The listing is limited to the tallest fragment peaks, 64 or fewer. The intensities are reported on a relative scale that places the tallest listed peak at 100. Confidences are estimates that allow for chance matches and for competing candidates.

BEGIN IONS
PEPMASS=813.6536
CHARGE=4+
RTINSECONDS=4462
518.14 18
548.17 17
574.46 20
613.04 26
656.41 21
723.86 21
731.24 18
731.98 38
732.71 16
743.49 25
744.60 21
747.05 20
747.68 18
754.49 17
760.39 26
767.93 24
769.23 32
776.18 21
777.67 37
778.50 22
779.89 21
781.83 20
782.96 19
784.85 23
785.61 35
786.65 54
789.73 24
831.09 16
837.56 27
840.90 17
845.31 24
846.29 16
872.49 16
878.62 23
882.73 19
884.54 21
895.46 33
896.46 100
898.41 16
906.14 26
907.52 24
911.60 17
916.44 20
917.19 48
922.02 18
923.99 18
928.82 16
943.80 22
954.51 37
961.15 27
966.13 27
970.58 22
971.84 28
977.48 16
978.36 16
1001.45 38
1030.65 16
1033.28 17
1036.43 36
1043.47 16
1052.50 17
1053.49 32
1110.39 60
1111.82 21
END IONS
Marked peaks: y8 (896.46), y13++ (731.98), b6 (743.49), b14++ (831.09), b15++ (895.46), b16++ (923.99), b18++ (1052.50), b19++ (1110.39), b24+++ (954.51)
Rank 1: SRLEQEIATYRSLLEGQEDHYNNLSASK
Conf.: 99%
Modifications: none
Bond coverage: 8 of 27
From protein: Keratin, type I cytoskeletal 19 (KRT19, P08727)
Taxon: Homo sapiens
Neutral mass: 3250.585 Da

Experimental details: The sample comes from Homo sapiens. Experimental condition: strain: 38HK (HPV38 E6/E7-transformed keratinocytes); material: nuclear protein extract; extract: tandem affinity purification (IgG then calmodulin). The protease here was trypsin. Fragmentation: CID; instrument: LTQ Orbitrap Elite. Expect fragment mass errors of up to 0.5 m/z.